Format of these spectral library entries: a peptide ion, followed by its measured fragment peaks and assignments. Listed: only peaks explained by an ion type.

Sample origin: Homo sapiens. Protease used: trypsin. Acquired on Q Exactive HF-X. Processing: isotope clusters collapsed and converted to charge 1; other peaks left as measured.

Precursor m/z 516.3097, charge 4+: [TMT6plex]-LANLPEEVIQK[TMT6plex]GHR
102.06; 1 = imm E / 110.07; 4 = imm H / 112.09; 1 = imm R-NH3
158.09; 2 = y1-NH3 / 175.12; 19 = y1 / 195.09; 1 = int. GH
199.11; 13 = int. PE-CO / 227.10; 12 = int. PE / 230.17; 20 = intact tag
259.09; 3 = int. EE / 312.18; 1 = y2 / 315.26; 6 = a1
343.26; 20 = b1 / 352.17; 1 = y3-NH3 / 356.15; 10 = int. PEE
369.20; 4 = y3 / 386.30; 4 = a2 / 414.29; 35 = b2
427.76; 3 = y5^2 / 455.21; 3 = int. PEEV / 500.34; 16 = a3
528.34; 100 = b3 / 613.43; 13 = a4 / 641.42; 19 = b4
726.46; 4 = y4 / 837.49; 1 = y5-NH3 / 854.52; 2 = y5
967.60; 17 = y6 / 996.56; 1 = b7 / 1066.67; 18 = y7
1195.71; 32 = y8 / 1306.74; 11 = y9-H2O / 1324.76; 35 = y9
1404.79; 3 = y10-NH3 / 1421.81; 41 = y10
Estimated confidence: 99%

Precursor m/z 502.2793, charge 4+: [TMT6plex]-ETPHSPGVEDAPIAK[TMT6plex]
102.06; 7 = imm E / 110.07; 11 = imm H / 155.08; 11 = int. PG
183.15; 26 = int. PI-CO / 211.14; 5 = int. PI / 230.17; 35 = intact tag
242.11; 5 = int. SPG / 254.15; 7 = int. PGV / 359.21; 6 = b1
376.28; 44 = y1 / 383.19; 9 = int. PGVE / 447.31; 100 = y2
460.26; 19 = b2 / 498.22; 20 = int. PGVED / 560.40; 26 = y3
657.45; 20 = y4 / 666.38; 15 = a4 / 694.37; 39 = b4
753.41; 15 = a5 / 763.40; 9 = b5-H2O / 781.41; 51 = b5
878.46; 5 = b6 / 917.47; 7 = b7-H2O / 935.48; 26 = b7
1006.55; 16 = a8 / 1016.54; 5 = b8-H2O / 1034.55; 14 = b8
1145.58; 4 = b9-H2O / 1163.59; 10 = b9 / 1260.61; 17 = b10-H2O
1278.62; 43 = b10 / 1349.66; 9 = b11
Estimated confidence: 99%

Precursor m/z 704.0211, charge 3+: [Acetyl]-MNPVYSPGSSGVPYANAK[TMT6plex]
104.05; 14 = imm M / 136.08; 37 = imm Y / 146.06; 20 = a1
155.08; 11 = int. PG / 169.13; 46 = int. PV-CO / 174.06; 28 = b1
197.13; 24 = int. PV / 212.10; 8 = int. NP / 224.10; 12 = int. SPG-H2O
230.17; 83 = intact tag / 233.13; 63 = int. PY-CO / 242.11; 16 = int. SPG
261.12; 35 = int. PY / 288.10; 52 = b2 / 311.17; 11 = int. NPV
329.15; 8 = int. SPGS / 332.16; 17 = int. PYA / 357.16; 9 = a3
360.19; 10 = int. PVY / 376.28; 66 = y1 / 385.15; 29 = b3
386.17; 8 = int. PGSSG / 446.21; 7 = int. PYAN / 447.23; 9 = int. PVYS
447.31; 40 = y2 / 456.23; 12 = a4 / 467.20; 7 = b4-NH3
484.23; 28 = b4 / 544.28; 5 = int. PVYSP / 544.33; 6 = y3-NH3
561.36; 58 = y3 / 615.37; 6 = y4-NH3 / 632.40; 69 = y4
795.46; 29 = y5 / 875.49; 8 = y6-NH3 / 892.51; 100 = y6
Estimated confidence: 99%

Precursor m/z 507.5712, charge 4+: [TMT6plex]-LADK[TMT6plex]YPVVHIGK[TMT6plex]
110.07; 97 = imm H / 136.08; 19 = imm Y / 169.13; 4 = int. PV-CO
197.13; 3 = int. PV / 209.14; 2 = int. VH-CO / 223.16; 13 = int. HI-CO
230.17; 38 = intact tag / 237.14; 4 = int. VH / 251.15; 6 = int. HI
315.26; 4 = a1 / 343.25; 6 = b1 / 376.28; 12 = y1
414.29; 5 = b2 / 433.30; 85 = y2 / 521.33; 2 = int. K[TMT6plex]Y
529.32; 18 = b3 / 546.38; 49 = y3 / 683.44; 21 = y4
707.39; 1 = int. ADK[TMT6plex]Y / 717.45; 2 = int. K[TMT6plex]YPV / 782.51; 3 = y5
858.58; 2 = a4 / 886.58; 61 = b4 / 1021.65; 30 = a5
1049.64; 100 = b5 / 1118.70; 4 = a6 / 1146.70; 27 = b6
1217.77; 52 = a7 / 1245.76; 84 = b7 / 1316.84; 11 = a8
1344.83; 27 = b8
Estimated confidence: 99%

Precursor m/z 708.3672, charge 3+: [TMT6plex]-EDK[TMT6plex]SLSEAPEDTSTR
112.09; 7 = imm R-NH3 / 158.09; 10 = y1-NH3 / 175.12; 41 = y1
199.11; 7 = int. PE-CO / 227.10; 8 = int. PE / 230.17; 71 = intact tag
259.14; 10 = y2-NH3 / 276.17; 7 = y2 / 331.22; 8 = a1
342.13; 20 = int. PED / 359.21; 14 = b1 / 363.20; 5 = y3
464.25; 100 = y4 / 474.24; 38 = b2 / 579.27; 18 = y5
803.50; 6 = a3 / 805.37; 45 = y7 / 831.50; 8 = b3
876.41; 28 = y8 / 890.54; 12 = a4 / 918.53; 24 = b4
1003.62; 33 = a5 / 1005.45; 8 = y9 / 1031.62; 22 = b5
1090.65; 11 = a6 / 1092.48; 18 = y10 / 1100.64; 6 = b6-H2O
1118.65; 24 = b6 / 1205.57; 6 = y11 / 1219.70; 35 = a7
1229.68; 8 = b7-H2O / 1247.69; 96 = b7 / 1290.73; 13 = a8
1292.60; 8 = y12 / 1318.73; 77 = b8 / 1544.83; 15 = b10
1649.86; 29 = y13
Estimated confidence: 99%

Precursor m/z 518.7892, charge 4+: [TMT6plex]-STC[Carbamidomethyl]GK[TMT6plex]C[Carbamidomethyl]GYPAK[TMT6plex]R
112.09; 7 = imm R-NH3 / 133.04; 13 = imm C(cam) / 136.08; 33 = imm Y
175.12; 53 = y1 / 230.17; 100 = intact tag / 317.20; 8 = b1
586.39; 8 = y3-NH3 / 683.44; 45 = y4-NH3 / 700.47; 26 = y4
920.55; 8 = y6 / 992.56; 39 = b5 / 1080.59; 11 = y7
1152.59; 12 = b6 / 1181.62; 7 = a7 / 1209.62; 47 = b7
1344.68; 35 = a8 / 1372.68; 20 = b8
Estimated confidence: 99%